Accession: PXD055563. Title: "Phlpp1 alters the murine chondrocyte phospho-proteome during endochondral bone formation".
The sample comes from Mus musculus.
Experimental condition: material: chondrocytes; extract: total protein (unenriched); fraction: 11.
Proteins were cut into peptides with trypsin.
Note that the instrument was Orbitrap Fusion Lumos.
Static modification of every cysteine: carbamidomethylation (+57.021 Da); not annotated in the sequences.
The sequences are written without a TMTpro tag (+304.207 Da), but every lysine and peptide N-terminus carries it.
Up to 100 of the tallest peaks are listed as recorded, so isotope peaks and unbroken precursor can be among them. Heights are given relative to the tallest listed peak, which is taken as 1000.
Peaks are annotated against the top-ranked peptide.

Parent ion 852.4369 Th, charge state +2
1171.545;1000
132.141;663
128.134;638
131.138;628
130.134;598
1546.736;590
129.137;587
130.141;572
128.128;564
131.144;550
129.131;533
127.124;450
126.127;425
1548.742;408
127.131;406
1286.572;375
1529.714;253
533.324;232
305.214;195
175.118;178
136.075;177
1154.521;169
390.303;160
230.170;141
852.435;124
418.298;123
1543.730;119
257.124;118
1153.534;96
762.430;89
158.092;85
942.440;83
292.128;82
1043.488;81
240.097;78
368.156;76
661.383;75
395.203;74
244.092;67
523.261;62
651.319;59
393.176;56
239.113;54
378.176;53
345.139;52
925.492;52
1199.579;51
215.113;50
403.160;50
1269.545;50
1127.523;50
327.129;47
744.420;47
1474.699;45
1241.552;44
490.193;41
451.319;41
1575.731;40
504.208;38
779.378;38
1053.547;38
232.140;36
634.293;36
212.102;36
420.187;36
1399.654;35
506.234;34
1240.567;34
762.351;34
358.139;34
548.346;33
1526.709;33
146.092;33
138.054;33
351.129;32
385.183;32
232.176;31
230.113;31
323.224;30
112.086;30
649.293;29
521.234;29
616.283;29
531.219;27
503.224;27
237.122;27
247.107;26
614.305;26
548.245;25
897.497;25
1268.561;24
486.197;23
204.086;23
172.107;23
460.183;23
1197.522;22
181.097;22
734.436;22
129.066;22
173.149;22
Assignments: 175.118 (y(1) +R); 232.140 (y(2) +G); 395.203 (y(3) +Y); 523.261 (y(4) +Q); 651.319 (y(5) +Q); 779.378 (y(6) +Q); 942.440 (y(7) +Y); 1043.488 (y(8) +T); 1171.545 (y(9) +Q); 1286.572 (y(10) +N(deam)); 418.298 (b(1) +I); 533.324 (b(2) +N(deam)); 661.383 (b(3) +Q); 762.430 (b(4) +T); 925.492 (b(5) +Y); 1053.547 (b(6) +Q); 158.092 (y(1)-NH3); 215.113 (y(2)-NH3); 378.176 (y(3)-NH3); 506.234 (y(4)-NH3); 634.293 (y(5)-NH3); 762.351 (y(6)-NH3); 1153.534 (y(9)-H2O); 1154.521 (y(9)-NH3); 1268.561 (y(10)-H2O); 1269.545 (y(10)-NH3); 744.420 (b(4)-H2O); 390.303 (a(1)); 734.436 (a(4)); 897.497 (a(5)); 852.435 (parent++); 212.102 (int. QT-H2O); 230.113 (int. QT); 244.092 (int. N(deam)Q); 257.124 (int. QQ); 292.128 (int. YQ); 327.129 (int. N(deam)QT-H2O); 345.139 (int. N(deam)QT); 385.183 (int. QQQ); 393.176 (int. QTY); 420.187 (int. YQQ); 521.234 (int. QTYQ); 548.245 (int. YQQQ); 112.086 (Imm-R-NH3); 136.075 (Imm-Y); 305.214 (whole tag); 126.127 (reporter); 127.124 (reporter); 127.131 (reporter); 128.128 (reporter); 128.134 (reporter); 129.131 (reporter); 129.137 (reporter); 130.134 (reporter); 130.141 (reporter); 131.138 (reporter); 131.144 (reporter); 132.141 (reporter)
Top candidate: IN(deam)QTYQQQYGR
Confidence in the match: almost certain
Not ruled out: -
Modifications: deamidation on N2; Monoisotopic mass: 1702.8599 Da; Error: -0.4 ppm; Share of listed intensity explained: 80%; Backbone bonds with an ion: 10 of 10; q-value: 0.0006; Residues the ladder does not order: none